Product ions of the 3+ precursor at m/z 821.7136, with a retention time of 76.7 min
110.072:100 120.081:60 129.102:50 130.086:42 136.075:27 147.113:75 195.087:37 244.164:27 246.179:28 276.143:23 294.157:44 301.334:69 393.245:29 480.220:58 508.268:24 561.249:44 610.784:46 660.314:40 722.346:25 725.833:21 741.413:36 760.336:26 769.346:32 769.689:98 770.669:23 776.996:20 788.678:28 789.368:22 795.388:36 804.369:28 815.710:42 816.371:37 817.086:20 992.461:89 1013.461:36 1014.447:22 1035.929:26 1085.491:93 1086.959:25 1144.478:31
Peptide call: VGHGEPSDRADVVMSMATDDFVK (firm)
PTMs: none | Error: -0.7 ppm | Bonds covered: 12 of 22 | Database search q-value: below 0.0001 | Protein match: Hydroxysteroid dehydrogenase-like protein 2 (Hsdl2, Q2TPA8) | Location: 428-450 | Species: Mus musculus
Marked peaks:
110.072 100 imm H
120.081 60 imm F
129.102 50 a2
130.086 42 y1-NH3
136.075 27 unknown
147.113 75 y1
195.087 37 GH internal
244.164 27 unknown
246.179 28 y2
276.143 23 b3-H2O
294.157 44 b3
301.334 69 unknown
393.245 29 y3
480.220 58 b5
508.268 24 y4
561.249 44 b11(2+)
610.784 46 b12(2+)
660.314 40 b13(2+)
722.346 25 unknown
725.833 21 b14(2+)
741.413 36 unknown
760.336 26 b15-H2O(2+)
769.346 32 b15(2+)
769.689 98 unknown
770.669 23 unknown
776.996 20 unknown
788.678 28 unknown
789.368 22 unknown
795.388 36 y7
804.369 28 unknown
815.710 42 precursor-H2O(3+)
816.371 37 unknown
817.086 20 unknown
992.461 89 y18(2+)
1013.461 36 y9
1014.447 22 unknown
1035.929 26 b20(2+)
1085.491 93 y20(2+)
1086.959 25 unknown
1144.478 31 unknown

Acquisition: Biological source: Mus musculus. Conditions of this sample: strain: C57BL/10J; extract: SDS lysate, MED FASP LysC and trypsin digest. Proteolysis: trypsin. These are HCD spectra acquired on Q Exactive HF.